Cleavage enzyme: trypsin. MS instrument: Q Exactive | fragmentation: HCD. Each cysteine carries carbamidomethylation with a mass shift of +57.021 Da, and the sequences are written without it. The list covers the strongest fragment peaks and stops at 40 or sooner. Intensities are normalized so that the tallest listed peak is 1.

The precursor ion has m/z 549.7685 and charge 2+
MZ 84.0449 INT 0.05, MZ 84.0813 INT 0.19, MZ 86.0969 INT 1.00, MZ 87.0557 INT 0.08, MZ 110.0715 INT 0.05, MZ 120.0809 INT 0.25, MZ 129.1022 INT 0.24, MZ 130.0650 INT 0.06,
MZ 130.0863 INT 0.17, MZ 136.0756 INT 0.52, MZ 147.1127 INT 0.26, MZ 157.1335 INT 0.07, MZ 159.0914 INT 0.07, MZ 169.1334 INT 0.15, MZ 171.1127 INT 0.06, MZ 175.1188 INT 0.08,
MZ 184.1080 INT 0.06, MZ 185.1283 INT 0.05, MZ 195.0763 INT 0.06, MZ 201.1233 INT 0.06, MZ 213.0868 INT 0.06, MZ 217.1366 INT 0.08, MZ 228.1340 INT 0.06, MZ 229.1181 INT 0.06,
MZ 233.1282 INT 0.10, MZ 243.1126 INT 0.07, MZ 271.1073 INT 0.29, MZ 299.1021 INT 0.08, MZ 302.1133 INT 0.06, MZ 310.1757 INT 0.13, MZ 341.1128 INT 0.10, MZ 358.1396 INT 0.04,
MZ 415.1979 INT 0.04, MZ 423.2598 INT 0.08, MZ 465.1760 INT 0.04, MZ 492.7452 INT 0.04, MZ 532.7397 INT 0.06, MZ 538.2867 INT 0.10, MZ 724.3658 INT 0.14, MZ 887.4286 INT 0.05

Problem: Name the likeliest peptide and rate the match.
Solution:
* NPYWDLYK - 0.99

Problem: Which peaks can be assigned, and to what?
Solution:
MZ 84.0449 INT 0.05 ?, MZ 84.0813 INT 0.19 imm. K-NH3, MZ 86.0969 INT 1.00 imm. L/I, MZ 87.0557 INT 0.08 a1, MZ 110.0715 INT 0.05 ?, MZ 120.0809 INT 0.25 ?, MZ 129.1022 INT 0.24 y1-H2O, MZ 130.0650 INT 0.06 ?,
MZ 130.0863 INT 0.17 y1-NH3, MZ 136.0756 INT 0.52 imm. Y, MZ 147.1127 INT 0.26 y1, MZ 157.1335 INT 0.07 ?, MZ 159.0914 INT 0.07 imm. W, MZ 169.1334 INT 0.15 ?, MZ 171.1127 INT 0.06 ?, MZ 175.1188 INT 0.08 ?,
MZ 184.1080 INT 0.06 a2, MZ 185.1283 INT 0.05 ?, MZ 195.0763 INT 0.06 b2-NH3, MZ 201.1233 INT 0.06 DL-CO internal, MZ 213.0868 INT 0.06 ?, MZ 217.1366 INT 0.08 ?, MZ 228.1340 INT 0.06 ?, MZ 229.1181 INT 0.06 DL internal,
MZ 233.1282 INT 0.10 ?, MZ 243.1126 INT 0.07 ?, MZ 271.1073 INT 0.29 ?, MZ 299.1021 INT 0.08 ?, MZ 302.1133 INT 0.06 WD internal, MZ 310.1757 INT 0.13 y2, MZ 341.1128 INT 0.10 ?, MZ 358.1396 INT 0.04 b3-NH3,
MZ 415.1979 INT 0.04 WDL internal, MZ 423.2598 INT 0.08 y3, MZ 465.1760 INT 0.04 YWD internal, MZ 492.7452 INT 0.04 y7++, MZ 532.7397 INT 0.06 ?, MZ 538.2867 INT 0.10 y4, MZ 724.3658 INT 0.14 y5, MZ 887.4286 INT 0.05 y6